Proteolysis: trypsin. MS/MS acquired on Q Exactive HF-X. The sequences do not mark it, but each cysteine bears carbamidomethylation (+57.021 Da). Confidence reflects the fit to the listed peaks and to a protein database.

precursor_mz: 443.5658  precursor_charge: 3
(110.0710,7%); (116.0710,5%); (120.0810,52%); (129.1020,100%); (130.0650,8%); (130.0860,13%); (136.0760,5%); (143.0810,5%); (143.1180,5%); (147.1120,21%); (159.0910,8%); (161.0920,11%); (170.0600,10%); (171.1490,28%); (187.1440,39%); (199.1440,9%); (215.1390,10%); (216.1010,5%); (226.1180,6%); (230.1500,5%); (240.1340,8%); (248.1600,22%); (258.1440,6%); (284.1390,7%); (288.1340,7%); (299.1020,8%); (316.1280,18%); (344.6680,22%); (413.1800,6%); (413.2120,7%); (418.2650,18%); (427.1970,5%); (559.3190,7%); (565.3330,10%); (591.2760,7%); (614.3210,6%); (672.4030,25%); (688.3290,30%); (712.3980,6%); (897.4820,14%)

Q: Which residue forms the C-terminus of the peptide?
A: The residue is lysine (K).

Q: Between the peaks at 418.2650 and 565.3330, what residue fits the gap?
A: A residue mass of 147.0684, that of phenylalanine (F), matches the observed gap of 147.0680.

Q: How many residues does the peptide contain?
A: The peptide has 12 residues.

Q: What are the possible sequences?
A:
1) TSDKGQFFGITK	99%

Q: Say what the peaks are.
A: 147.1120 y1, 248.1600 y2, 418.2650 y4, 565.3330 y5, 712.3980 y6, 897.4820 y8, 614.3210 y11^2+, 129.1020 y1-18, 130.0860 y1-17, 230.1500 y2-18, 116.0710 y2-17^2+, 161.0920 a2, 120.0810 immonium F